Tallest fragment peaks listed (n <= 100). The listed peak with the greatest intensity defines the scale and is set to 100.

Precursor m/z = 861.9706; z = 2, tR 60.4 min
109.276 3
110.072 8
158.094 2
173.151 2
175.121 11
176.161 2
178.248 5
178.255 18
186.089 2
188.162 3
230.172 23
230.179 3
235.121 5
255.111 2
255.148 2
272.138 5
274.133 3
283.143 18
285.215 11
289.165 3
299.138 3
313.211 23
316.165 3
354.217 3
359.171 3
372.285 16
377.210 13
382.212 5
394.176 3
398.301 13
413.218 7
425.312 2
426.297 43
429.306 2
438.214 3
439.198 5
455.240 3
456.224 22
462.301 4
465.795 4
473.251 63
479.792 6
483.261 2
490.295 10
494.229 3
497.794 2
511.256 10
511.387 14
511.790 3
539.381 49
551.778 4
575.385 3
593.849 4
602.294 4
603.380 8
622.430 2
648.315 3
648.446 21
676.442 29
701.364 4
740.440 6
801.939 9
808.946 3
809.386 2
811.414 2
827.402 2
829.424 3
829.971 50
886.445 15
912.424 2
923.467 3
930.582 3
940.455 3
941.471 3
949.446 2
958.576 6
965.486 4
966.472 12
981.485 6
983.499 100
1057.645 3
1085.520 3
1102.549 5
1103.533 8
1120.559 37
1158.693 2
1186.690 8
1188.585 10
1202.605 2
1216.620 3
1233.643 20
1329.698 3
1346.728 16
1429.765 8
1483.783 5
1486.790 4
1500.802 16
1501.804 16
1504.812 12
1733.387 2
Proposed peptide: (+229.16)-M(+15.99)IIHPGQVEPSNR, probability 99%
Mods: a TMT 6/10/11-plex tag on the N-terminus and oxidation on M1
Calculated monoisotopic mass: 1721.9086 Da
Error: +10.5 ppm
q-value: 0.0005
Source protein: Citryl-CoA lyase (Dhaf_3086, B8G048)
Location: 220-232
Identified fragments: H immonium 110.072, y1-NH3 158.094, y1 175.121, int. GQ 186.089, intact tag 230.172, int. HP 235.121, y2-NH3 272.138, int. PGQ 283.143, y2 289.165, int. PSN 299.138, y3-NH3 359.171, b1 377.210, int. PGQV 382.212, b2-CH4SO 426.297, y4-H2O 455.240, y4-NH3 456.224, a2 462.301, y4 473.251, b2 490.295, int. PGQVE 511.256, b7++ 511.790, b3-CH4SO 539.381, y10-H2O++ 551.778, a3 575.385, y5 602.294, b3 603.380, b4-CH4SO 676.442, y6 701.364, b4 740.440, y7-H2O 811.414, y7 829.424, p-CH4SO++ 829.971, y8 886.445, b7-CH4SO 958.576, y9-H2O 965.486, y9-NH3 966.472, y9 983.499, b8-CH4SO 1057.645, y10-H2O 1102.549, y10-NH3 1103.533, y10 1120.559, b9-CH4SO 1186.690, y11-NH3 1216.620, y11 1233.643, y12-NH3 1329.698, y12 1346.728

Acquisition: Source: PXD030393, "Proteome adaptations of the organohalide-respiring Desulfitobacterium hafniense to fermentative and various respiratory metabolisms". The origin of the sample is Desulfitobacterium hafniense DCB-2. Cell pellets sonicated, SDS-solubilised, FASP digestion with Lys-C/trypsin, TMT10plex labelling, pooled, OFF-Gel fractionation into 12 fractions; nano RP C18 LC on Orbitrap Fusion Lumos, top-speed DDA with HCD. The sample: strain: DCB-2; material: cells; extract: OFF-Gel peptide fraction; fraction: 09. Enzyme used for proteolysis: trypsin. Acquired on Orbitrap Fusion Lumos with HCD.